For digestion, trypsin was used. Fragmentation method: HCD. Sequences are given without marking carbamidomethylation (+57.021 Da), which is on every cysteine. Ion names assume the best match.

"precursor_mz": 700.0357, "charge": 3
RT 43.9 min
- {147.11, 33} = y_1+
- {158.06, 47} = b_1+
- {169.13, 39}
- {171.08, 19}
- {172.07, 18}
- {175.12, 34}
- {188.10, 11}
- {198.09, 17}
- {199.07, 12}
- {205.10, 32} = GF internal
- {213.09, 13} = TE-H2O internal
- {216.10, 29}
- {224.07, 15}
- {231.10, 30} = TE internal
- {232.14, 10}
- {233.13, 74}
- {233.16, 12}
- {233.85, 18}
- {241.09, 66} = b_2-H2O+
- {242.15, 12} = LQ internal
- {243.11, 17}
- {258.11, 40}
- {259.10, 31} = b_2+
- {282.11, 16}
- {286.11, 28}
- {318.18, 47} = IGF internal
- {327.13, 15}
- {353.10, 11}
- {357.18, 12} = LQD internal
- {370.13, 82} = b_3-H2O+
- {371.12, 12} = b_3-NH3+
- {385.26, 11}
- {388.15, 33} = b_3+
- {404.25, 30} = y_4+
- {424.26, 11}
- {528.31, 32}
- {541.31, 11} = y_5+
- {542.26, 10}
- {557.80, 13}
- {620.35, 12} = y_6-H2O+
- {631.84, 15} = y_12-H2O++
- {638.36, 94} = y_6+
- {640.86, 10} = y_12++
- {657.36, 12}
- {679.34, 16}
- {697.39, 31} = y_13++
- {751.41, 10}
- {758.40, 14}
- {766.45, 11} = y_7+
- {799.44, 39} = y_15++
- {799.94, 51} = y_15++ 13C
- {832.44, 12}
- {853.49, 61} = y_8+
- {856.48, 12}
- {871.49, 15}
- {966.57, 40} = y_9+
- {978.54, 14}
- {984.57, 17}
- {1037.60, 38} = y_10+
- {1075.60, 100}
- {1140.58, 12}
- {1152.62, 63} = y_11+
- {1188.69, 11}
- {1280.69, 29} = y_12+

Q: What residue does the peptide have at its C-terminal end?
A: Lysine [K].

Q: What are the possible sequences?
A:
1. (carb)-NTEIGFLQDALSKPHGTVK | 0.99

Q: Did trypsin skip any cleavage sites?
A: None were missed.